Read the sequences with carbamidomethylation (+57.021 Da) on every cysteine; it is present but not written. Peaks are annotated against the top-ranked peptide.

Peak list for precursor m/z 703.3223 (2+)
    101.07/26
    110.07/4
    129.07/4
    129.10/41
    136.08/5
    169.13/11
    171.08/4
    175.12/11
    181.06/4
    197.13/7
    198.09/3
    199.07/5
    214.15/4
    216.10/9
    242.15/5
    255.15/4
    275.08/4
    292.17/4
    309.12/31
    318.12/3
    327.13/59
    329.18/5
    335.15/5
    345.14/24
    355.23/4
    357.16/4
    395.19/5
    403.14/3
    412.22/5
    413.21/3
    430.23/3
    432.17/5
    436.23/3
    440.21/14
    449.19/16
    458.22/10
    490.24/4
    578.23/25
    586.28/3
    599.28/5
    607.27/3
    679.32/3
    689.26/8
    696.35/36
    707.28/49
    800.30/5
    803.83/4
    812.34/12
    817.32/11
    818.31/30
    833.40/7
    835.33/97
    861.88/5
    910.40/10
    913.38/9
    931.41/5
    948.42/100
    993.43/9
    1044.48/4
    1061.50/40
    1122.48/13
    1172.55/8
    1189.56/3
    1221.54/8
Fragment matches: imm(Q) (101.07); y1 (175.12); int(SQ-H2O) (198.09); b2-H2O (199.07); int(QL-CO) (214.15); int(SQ) (216.10); int(QL) (242.15); int(NC) (275.08); y2-NH3 (318.12); b3-H2O (327.13); int(SQL) (329.18); y2 (335.15); b3 (345.14); a4 (430.23); y3-NH3 (432.17); b4-H2O (440.21); y3 (449.19); b4 (458.22); y4 (578.23); y9-H2O 2+ (586.28); y5-H2O (689.26); y5 (707.28); y6-H2O (817.32); y6-NH3 (818.31); y6 (835.33); y7 (948.42); y8-NH3 (1044.48); y8 (1061.50); y9 (1189.56)
ID: ESQLLQEENCR
Confidence: 0.99
Bonds covered: 9 of 10 | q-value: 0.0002

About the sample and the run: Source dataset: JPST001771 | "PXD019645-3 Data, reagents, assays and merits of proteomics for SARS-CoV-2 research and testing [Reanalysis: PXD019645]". The study provides deep proteomes of cell line models used in SARS-CoV-2 research (Calu-3, Caco-2, ACE2-transfected A549, Vero E6) and follows proteome changes upon SARS-CoV-2 infection of Vero E6 cells. It also builds spectral libraries for DIA and PRM assays of viral proteins. Proteolysis: trypsin. MS instrument: Orbitrap Fusion Lumos.